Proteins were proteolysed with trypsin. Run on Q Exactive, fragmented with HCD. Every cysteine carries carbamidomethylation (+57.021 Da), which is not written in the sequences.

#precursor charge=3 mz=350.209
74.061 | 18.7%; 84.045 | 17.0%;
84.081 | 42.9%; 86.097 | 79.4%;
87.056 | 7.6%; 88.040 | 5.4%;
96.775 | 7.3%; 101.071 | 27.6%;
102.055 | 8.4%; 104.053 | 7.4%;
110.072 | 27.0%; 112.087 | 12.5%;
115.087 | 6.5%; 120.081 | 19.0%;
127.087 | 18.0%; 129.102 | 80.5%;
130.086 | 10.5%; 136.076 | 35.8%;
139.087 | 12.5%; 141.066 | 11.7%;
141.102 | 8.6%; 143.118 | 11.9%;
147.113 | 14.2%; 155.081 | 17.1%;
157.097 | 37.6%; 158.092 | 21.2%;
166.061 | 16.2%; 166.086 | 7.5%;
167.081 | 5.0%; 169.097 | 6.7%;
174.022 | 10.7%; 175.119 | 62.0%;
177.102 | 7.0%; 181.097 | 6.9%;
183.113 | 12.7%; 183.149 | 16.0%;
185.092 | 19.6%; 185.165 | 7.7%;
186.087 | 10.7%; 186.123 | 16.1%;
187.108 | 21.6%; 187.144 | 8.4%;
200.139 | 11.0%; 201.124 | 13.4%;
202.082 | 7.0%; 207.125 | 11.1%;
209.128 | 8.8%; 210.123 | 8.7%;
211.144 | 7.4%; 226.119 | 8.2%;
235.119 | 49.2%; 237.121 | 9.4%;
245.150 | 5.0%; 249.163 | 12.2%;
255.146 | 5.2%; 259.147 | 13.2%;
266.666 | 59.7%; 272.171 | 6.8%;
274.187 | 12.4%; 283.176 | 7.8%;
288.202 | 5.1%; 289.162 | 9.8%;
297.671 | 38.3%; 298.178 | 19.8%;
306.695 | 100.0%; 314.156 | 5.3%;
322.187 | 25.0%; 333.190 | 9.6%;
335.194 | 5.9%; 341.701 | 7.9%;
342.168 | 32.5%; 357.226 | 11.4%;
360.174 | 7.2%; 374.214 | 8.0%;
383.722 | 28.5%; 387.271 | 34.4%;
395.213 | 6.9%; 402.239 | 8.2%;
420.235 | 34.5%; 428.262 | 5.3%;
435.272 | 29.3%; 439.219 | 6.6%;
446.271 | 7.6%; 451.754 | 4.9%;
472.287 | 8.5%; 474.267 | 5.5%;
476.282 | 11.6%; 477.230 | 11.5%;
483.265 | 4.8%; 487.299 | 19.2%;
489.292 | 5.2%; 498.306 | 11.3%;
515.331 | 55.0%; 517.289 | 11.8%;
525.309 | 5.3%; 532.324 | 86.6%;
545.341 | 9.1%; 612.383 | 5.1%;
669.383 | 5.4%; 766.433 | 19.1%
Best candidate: PGKPHPLFR
Certainty: strong
Mods: none
Theoretical neutral mass: 1047.5978 Da
Cleavages seen: 8 of 8
Neutral mass: 1047.605 Da
Peak annotations: 84.08 (K-NH3 immonium), 86.10 (L/I immonium), 110.07 (H immonium), 112.09 (R-NH3 immonium), 120.08 (F immonium), 127.09 (a2), 155.08 (b2), 158.09 (y1-NH3), 175.12 (y1), 259.15 (b5++), 266.67 (y4++), 283.18 (b3), 322.19 (y2), 335.19 (y5++), 383.72 (y6++), 420.24 (GKPH internal), 435.27 (y3), 476.28 (y8++), 489.29 (a5), 517.29 (b5), 532.32 (y4), 669.38 (y5), 766.43 (y6)